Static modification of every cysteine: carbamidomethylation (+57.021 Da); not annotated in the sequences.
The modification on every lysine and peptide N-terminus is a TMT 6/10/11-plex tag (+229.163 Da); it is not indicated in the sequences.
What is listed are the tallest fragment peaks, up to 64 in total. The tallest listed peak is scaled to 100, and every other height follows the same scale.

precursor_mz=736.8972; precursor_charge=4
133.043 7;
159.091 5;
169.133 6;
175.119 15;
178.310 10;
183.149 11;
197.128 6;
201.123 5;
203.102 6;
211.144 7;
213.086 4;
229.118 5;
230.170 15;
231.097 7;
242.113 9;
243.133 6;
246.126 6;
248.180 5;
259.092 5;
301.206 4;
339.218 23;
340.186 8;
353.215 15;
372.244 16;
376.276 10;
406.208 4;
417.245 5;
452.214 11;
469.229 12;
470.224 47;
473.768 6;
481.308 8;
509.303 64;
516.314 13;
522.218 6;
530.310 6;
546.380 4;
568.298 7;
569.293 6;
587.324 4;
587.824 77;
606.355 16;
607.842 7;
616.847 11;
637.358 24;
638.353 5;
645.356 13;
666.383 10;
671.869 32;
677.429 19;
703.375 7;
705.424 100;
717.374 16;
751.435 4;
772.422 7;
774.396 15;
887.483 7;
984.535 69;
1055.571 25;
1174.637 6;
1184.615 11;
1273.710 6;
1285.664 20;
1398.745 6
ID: AAHPVPGSLDVCLITEAPLEEVIER, probability 99%
Modifications: only the fixed ones
Formula: C127[13C]4H215N32[15N]O41S
Mass error: +0.6 ppm
Intensity explained: 81%
Backbone bonds with an ion: 21 of 24
From protein: Glyoxalase domain-containing protein 5 (Glod5, Q9D8I3)
Location: 81-105
Neutral mass: 2943.560 Da
Residues whose order the peaks leave open: P6-S8, I23-E24
Peak identities: 133.043 = imm. C(cam); 169.133 = int(PV-CO); 175.119 = y1; 183.149 = int(PL-CO); 197.128 = int(PV); 201.123 = int(SL); 203.102 = int(TE-CO); 211.144 = int(PL); 213.086 = int(TE-H2O); 229.118 = int(LD); 230.170 = whole tag; 231.097 = int(TE); 242.113 = int(PGS); 243.133 = int(LE); 259.092 = int(EE); 301.206 = b1; 340.186 = int(PLE); 353.215 = b5++; 372.244 = b2; 417.245 = y3; 469.229 = int(PLEE); 470.224 = int(PGSLD); 473.768 = b8++; 481.308 = a3; 509.303 = b3; 516.314 = y4; 530.310 = b9++; 568.298 = int(PLEEV); 569.293 = int(PGSLDV); 587.824 = b10++; 606.355 = b4; 637.358 = b11++; 645.356 = y5; 677.429 = a5; 705.424 = b5; 717.374 = b12++; 774.396 = y6; 887.483 = y7; 984.535 = y8; 1055.571 = y9; 1174.637 = b10; 1184.615 = y10; 1273.710 = b11; 1285.664 = y11; 1398.745 = y12

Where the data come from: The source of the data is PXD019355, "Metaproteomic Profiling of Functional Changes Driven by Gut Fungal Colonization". The sample derives from Mus musculus. Recorded for this sample: material: jejunal tissue. The proteins had been digested by trypsin. Mass spectrometer Orbitrap Fusion Lumos, fragmentation HCD.